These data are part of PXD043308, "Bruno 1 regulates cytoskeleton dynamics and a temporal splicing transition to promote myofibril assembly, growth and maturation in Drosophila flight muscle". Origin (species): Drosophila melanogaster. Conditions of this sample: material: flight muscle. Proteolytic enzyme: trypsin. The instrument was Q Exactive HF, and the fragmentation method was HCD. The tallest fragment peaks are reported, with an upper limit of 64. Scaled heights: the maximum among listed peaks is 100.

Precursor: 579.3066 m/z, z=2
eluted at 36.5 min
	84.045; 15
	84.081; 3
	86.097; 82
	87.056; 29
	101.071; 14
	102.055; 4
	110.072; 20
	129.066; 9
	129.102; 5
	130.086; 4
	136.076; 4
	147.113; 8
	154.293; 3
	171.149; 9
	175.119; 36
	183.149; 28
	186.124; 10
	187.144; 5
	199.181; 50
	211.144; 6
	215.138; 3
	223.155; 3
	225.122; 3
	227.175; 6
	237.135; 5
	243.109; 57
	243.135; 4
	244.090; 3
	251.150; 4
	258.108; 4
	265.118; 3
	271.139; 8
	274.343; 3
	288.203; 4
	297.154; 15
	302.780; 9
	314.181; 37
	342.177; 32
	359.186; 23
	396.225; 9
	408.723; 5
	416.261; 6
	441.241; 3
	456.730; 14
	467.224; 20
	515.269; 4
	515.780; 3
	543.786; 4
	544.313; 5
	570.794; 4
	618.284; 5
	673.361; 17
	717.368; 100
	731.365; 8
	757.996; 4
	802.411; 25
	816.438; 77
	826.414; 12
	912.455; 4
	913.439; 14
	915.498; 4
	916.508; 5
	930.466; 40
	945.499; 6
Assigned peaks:
- 175.119: y1+
- 467.224: y3+
- 717.368: y5+
- 359.186: y5++
- 816.438: y6+
- 408.723: y6++
- 915.498: y7+
- 515.269: y8++
- 543.786: y9++
- 129.066: b2+
- 243.109: b3+
- 342.177: b4+
- 441.241: b5+
- 101.071: a2+
- 314.181: a4+
- 570.794: parent-NH3++
- 223.155: int HL-CO
- 237.135: int VH
- 251.150: int HL
- 271.139: int GNV
- 84.045: imm E-H2O
- 86.097: imm L/I
- 87.056: imm N
- 102.055: imm E
- 110.072: imm H
- 136.076: imm Y
- 916.508: y7+ 13C
What it could be:
1) AGNVVHLYER	0.99
Modifications: none
Elemental formula: C51H80N16O15
Mass error: -0.2 ppm
Explained intensity: 63%
Bonds covered: 7 of 9
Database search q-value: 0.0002
Protein match: Pyruvate carboxylase (Pcb, Q0E9E2)
Protein positions: 256-265
Taxon: Drosophila melanogaster
Neutral mass: 1156.599 Da